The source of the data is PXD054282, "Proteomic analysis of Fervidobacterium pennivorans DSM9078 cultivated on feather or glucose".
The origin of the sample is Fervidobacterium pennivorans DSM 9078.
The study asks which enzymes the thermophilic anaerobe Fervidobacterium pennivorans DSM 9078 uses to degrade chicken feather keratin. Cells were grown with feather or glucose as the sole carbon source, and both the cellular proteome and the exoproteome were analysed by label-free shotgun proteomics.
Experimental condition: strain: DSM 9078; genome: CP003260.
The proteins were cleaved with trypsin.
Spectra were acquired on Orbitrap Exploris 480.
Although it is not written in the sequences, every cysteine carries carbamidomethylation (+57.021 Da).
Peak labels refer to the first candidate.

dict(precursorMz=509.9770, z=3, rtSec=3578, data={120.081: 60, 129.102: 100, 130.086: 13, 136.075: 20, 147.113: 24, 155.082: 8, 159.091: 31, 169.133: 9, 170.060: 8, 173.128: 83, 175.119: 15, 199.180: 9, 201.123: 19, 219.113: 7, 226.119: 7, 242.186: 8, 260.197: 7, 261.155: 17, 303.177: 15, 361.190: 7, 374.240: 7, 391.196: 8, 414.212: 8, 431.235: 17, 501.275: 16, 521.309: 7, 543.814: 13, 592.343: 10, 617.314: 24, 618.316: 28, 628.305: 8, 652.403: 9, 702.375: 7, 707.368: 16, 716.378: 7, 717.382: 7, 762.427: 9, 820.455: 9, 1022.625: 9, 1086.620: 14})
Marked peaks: y1 = 147.113, y2 = 260.197, y9 = 1086.620, y9^2 = 543.814, b2 = 201.123, y1-18 = 129.102, y1-17 = 130.086, y2-18 = 242.186, y9-64 = 1022.625, a2 = 173.128
Sequence: SLLKPVQM[+15.9949]EIILK (90%)
Modified residues: oxidation on M8
Elemental formula: C70H126N16O19S
Precursor mass error: -0.9 ppm
Share of listed intensity explained: 41%
Bonds covered: 4 of 12
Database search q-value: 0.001
From protein: Metalloendopeptidase-like membrane protein (Ferpe_0361, H9UAF8)
Residues: 190-202
Measured neutral mass: 1526.909 Da
Residues whose order the peaks leave open: S1-L2, L3-K4, P5-I11
Further peaks fit a co-eluting peptide: QALDAFLNK/2 at m/z 510.28, with y2 = 261.155, y3 = 374.240, y4 = 521.309, y5 = 592.343, y6 = 707.368, y7 = 820.455